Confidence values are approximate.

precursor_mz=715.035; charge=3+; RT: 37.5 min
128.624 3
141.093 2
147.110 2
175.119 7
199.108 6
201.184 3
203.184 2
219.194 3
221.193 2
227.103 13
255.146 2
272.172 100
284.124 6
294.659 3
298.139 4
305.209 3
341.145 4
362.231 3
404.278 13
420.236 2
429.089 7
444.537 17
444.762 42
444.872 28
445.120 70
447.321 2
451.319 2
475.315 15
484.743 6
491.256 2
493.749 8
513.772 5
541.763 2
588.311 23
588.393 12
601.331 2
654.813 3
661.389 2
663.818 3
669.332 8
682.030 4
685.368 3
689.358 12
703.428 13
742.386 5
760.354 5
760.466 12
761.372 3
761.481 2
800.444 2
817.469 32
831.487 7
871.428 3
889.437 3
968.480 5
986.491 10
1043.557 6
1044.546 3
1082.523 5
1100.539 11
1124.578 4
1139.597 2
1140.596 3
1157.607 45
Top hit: [+304.2054]-VALDNPEGGPEATPSAGTR
Match probability: 99%
Mods: an iTRAQ 8-plex tag on the N-terminus
Molecular formula: C83[13C]7H147N26[15N]O33
Calculated mass: 2142.0860 Da
Explained intensity: 43%
Bond coverage: 12 of 18
Labelled peaks:
mz,ion
175.119,y1+
491.256,y5+
588.311,y6+
294.659,y6++
689.358,y7+
889.437,y9+
986.491,y10+
493.749,y10++
1100.539,y12+
663.818,y14++
404.278,b1+
475.315,b2+
588.393,b3+
703.428,b4+
817.469,b5+
1043.557,b7+
1157.607,b9+
742.386,y8-H2O+
871.428,y9-H2O+
968.480,y10-H2O+
484.743,y10-H2O++
1082.523,y12-H2O+
541.763,y12-H2O++
654.813,y14-H2O++
800.444,b5-NH3+
1139.597,b9-H2O+
1140.596,b9-NH3+
447.321,a2+
284.124,internal PEG
298.139,internal PEA
341.145,internal NPE
305.209,tag ion
1044.546,b7+ 13C

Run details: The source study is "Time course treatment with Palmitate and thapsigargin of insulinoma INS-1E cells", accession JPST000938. The sample was sourced from Rattus rattus. Sample conditions: material: INS-1E insulinoma cells; strain: INS-1E. Proteins were cut into peptides with trypsin. The fragmentation method was HCD, and the measurements were made on LTQ Orbitrap Velos.